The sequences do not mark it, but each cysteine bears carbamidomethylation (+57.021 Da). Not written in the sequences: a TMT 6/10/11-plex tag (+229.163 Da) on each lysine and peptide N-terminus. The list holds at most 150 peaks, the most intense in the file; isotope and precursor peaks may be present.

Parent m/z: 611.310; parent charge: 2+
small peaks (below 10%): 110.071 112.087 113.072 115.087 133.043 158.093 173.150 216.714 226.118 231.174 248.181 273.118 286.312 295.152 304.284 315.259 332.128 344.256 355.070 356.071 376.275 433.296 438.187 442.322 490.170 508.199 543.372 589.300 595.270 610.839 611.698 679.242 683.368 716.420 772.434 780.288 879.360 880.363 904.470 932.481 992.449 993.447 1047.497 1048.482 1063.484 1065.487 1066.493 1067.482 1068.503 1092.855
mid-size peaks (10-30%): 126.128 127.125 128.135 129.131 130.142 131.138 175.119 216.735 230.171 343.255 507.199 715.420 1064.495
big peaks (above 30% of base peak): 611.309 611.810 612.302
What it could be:
1. LVTGDGCDR | 0.99
Modifications: only the fixed ones
Bonds covered: 7 of 8
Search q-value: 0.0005
Source protein: Laminin subunit beta-2 (Lamb2, P15800)
Protein positions: 499-507
Measured neutral mass: 1220.605 Da
Order not shown by the fragments: G4-D5
Ions assigned:
112.09 → imm R-NH3
126.13 → reporter
127.13 → reporter
128.14 → reporter
129.13 → reporter
130.14 → reporter
131.14 → reporter
133.04 → imm C(cam)
158.09 → y_1-NH3
175.12 → y_1
230.17 → cleaved tag
231.17 → cleaved tag M+1
273.12 → y_2-NH3
315.26 → a_1
343.26 → b_1
344.26 → b_1 M+1
442.32 → b_2
490.17 → y_4-NH3
507.20 → y_4
508.20 → y_4 M+1
543.37 → b_3
611.31 → precursor 2+
611.81 → precursor 2+ M+1
679.24 → y_6
715.42 → b_5
716.42 → b_5 M+1
772.43 → b_6
780.29 → y_7
879.36 → y_8
880.36 → y_8 M+1
904.47 → a_7
932.48 → b_7
1047.50 → b_8

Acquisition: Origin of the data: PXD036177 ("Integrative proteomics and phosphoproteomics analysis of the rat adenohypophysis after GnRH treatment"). Sample: Rattus norvegicus. Proteolysis: trypsin. Precursors were fragmented using HCD; instrument: Q Exactive HF.